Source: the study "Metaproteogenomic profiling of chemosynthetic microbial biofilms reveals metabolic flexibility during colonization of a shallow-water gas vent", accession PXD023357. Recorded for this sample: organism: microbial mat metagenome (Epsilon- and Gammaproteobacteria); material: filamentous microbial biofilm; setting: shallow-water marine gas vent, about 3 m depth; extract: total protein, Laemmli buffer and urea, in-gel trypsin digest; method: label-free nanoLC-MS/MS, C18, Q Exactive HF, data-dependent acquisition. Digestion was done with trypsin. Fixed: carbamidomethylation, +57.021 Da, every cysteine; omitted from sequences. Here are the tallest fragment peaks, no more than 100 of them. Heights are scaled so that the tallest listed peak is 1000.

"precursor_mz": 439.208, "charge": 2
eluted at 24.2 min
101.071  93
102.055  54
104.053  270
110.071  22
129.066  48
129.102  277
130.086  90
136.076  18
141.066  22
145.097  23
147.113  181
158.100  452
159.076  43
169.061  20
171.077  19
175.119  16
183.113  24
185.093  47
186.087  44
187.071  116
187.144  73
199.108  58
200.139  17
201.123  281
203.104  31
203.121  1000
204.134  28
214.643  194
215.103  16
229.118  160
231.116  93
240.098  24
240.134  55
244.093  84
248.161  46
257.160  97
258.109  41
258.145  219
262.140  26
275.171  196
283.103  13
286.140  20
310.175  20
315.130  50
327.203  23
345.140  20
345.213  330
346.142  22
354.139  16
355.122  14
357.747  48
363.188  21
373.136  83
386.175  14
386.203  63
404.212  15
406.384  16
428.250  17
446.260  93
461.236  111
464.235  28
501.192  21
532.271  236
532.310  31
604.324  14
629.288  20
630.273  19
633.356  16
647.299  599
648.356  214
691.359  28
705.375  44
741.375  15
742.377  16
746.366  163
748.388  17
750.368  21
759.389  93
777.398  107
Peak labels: a2 = 203.121; y6 = 647.299; y1-H2O = 129.102; M immonium = 104.053; y5 = 532.271; y2-NH3 = 258.145; y2 = 275.171; y1 = 147.113; y7 = 746.366; internal DA = 187.071; y4 = 461.236; y2-H2O = 257.160; Q immonium = 101.071; b2 = 231.116; y1-NH3 = 130.086; internal DAG = 244.093; internal DAGE = 373.136; y3-H2O = 386.203; E immonium = 102.055; internal GEQ = 315.130; internal AG = 129.066; internal DA-CO = 159.076; internal EQ = 258.109; internal EQ-H2O = 240.098; b3 = 346.142; internal VDA = 286.140; y6-H2O = 629.288; y6-NH3 = 630.273; internal VD = 215.103; y3 = 404.212
Call: MVDAGEQK (highly likely, 90%); alternatively MVGEGEQK (less likely, 10%)
More than one peptide fits the precursor and some of the fragments.
Formula: C35H60N10O14S; Stretches of unproven order: none